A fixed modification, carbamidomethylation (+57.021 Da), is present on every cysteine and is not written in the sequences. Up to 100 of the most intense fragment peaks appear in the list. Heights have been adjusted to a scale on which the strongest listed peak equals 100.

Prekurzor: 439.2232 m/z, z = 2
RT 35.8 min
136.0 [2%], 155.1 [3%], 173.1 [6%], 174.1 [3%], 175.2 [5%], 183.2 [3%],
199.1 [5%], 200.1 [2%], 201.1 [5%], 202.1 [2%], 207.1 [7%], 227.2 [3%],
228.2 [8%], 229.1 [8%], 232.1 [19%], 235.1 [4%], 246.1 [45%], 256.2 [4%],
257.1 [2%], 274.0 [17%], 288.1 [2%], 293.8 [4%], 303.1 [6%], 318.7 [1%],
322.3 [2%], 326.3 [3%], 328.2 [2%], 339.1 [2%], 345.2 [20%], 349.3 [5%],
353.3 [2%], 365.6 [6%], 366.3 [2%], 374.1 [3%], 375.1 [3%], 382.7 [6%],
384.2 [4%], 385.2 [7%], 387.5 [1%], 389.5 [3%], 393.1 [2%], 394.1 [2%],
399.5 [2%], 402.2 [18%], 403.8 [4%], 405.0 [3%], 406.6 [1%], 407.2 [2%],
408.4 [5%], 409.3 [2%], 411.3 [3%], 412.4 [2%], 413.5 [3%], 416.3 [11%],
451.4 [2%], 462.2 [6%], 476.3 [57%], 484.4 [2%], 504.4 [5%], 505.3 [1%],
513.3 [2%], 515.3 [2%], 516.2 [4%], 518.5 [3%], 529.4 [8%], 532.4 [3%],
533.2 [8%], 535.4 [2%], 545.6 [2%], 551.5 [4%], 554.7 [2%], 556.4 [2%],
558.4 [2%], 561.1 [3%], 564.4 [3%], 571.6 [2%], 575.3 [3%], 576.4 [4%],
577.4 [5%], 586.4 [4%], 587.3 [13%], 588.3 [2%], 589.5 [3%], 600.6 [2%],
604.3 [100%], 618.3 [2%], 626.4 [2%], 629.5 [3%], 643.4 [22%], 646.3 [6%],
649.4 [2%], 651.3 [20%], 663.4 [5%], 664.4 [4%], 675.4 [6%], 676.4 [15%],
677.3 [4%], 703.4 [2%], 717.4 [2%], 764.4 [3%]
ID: CLQMIGR (prob. 0.99)
Mods: only the fixed ones
Molecular formula: C35H64N12O10S2
Explained intensity: 51%
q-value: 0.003
Observed mass: 876.432 Da
Order not shown by the fragments: none
Peak identities: {"y_5": 604.3, "y_4": 476.3, "a_2": 246.1, "y_3": 345.2, "y_2": 232.1, "b_3": 402.2, "b_2": 274.0, "y_5-NH3": 587.3, "b_4": 533.2, "b_3-NH3": 385.2, "b_5": 646.3, "y_1": 175.2, "b_3-H2O": 384.2, "b_2-H2O": 256.2, "b_4-NH3": 516.2, "y_6": 717.4, "y_3-NH3": 328.2, "y_5-NH3 13C": 588.3}

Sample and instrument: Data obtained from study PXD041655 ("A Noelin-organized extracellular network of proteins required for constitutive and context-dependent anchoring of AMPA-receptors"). Species in the dataset: Mus musculus and Rattus norvegicus. Experimental condition: method: Orbitrap Elite, nanoLC-MS/MS, CID top-10, positive; genotype: Noelin-1 knockout; treatment: affinity purification with anti-Noelin-1 antibody (commercial). Proteins were cut into peptides with trypsin. MS2 fragmentation method: CID. Fragment m/z values are accurate only to about 0.5.